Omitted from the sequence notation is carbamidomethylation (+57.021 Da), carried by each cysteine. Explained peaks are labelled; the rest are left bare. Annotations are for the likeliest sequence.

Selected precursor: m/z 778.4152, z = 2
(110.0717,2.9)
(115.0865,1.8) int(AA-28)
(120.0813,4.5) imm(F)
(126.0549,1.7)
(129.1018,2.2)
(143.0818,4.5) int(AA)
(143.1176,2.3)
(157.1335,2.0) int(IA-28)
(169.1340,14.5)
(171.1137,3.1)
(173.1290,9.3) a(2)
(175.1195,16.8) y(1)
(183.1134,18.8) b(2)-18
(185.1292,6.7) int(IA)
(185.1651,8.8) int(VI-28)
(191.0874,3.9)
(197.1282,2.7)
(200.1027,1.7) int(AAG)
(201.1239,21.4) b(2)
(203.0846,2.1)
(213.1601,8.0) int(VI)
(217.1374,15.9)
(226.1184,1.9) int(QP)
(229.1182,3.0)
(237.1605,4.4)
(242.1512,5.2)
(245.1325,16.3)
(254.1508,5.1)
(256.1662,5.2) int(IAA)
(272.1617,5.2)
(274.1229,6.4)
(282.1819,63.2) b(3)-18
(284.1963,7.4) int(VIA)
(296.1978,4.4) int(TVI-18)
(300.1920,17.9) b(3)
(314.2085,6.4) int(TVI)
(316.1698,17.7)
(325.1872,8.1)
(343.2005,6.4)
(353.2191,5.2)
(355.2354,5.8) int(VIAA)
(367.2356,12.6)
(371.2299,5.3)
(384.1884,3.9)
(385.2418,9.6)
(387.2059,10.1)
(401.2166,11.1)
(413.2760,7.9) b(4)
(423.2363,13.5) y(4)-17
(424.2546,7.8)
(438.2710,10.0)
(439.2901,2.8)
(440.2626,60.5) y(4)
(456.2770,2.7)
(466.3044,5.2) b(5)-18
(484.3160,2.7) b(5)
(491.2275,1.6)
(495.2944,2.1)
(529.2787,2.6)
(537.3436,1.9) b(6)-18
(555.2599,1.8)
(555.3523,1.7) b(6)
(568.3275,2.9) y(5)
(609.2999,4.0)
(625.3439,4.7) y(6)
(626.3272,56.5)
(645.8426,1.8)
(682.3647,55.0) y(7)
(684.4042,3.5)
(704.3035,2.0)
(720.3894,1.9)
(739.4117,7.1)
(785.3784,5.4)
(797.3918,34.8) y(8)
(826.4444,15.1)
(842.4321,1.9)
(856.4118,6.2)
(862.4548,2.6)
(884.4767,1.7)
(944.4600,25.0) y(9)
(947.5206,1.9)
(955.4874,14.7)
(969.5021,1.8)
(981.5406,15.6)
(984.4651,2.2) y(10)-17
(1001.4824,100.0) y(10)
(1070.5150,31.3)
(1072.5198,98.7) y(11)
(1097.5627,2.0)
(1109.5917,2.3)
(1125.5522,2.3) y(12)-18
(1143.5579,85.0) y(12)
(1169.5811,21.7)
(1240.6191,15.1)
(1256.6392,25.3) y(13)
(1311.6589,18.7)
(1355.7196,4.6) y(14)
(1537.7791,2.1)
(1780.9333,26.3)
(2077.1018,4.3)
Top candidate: VTVIAAGFDGGQPPAR (confidence 99%)
Mods: none | Elemental formula: C69H110N20O21 | Calculated monoisotopic mass: 1554.8154 Da | Error: +0.3 ppm | Explained intensity: 61% | Cleavages seen: 12 of 15 | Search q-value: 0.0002 | From protein: Cell division protein FtsZ (ftsZ, A0ABY3Z883) | Location: 305-320 | Species: Streptomyces rimosus | Observed mass: 1554.816 Da | Order taken from the database: V1-T2, P13-A15

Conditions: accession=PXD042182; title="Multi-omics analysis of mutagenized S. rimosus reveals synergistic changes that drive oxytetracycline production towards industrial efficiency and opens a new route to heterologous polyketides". The biological material was derived from Streptomyces rimosus subsp. rimosus. Sample details: material: cells. Protease: trypsin. MS instrument: Q Exactive HF. Peaks come from MaxQuant's processed lists, in which most multiply charged fragments are given as 1+.